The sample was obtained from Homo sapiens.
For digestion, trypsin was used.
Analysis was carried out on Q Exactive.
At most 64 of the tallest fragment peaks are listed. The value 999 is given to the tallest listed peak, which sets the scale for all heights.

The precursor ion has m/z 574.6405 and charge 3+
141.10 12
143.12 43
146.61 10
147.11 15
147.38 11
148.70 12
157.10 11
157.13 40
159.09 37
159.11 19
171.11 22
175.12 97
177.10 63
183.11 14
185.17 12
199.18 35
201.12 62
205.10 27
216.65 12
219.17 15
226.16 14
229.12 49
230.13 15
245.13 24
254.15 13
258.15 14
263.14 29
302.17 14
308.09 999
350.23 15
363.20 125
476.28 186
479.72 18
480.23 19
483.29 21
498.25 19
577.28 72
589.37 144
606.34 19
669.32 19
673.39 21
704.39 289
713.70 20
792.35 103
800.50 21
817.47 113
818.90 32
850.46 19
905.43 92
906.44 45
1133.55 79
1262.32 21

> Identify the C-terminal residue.
The residue is arginine (R).

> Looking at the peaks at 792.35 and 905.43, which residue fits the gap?
It works out to 113.08, which fits leucine or isoleucine (L/I) (residue mass 113.08).

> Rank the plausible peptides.
1. GFGSDKEAILDIITSR, 99%

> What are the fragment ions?
175.12 y1 | 177.10 a2 | 201.12 internal LD-CO | 205.10 b2 | 229.12 internal LD | 230.13 y4-NH3++ | 245.13 y2-NH3 | 258.15 internal KE | 302.17 internal ITS | 363.20 y3 | 476.28 y4 | 589.37 y5 | 704.39 y6 | 792.35 b8 | 817.47 y7 | 905.43 b9 | 1133.55 b11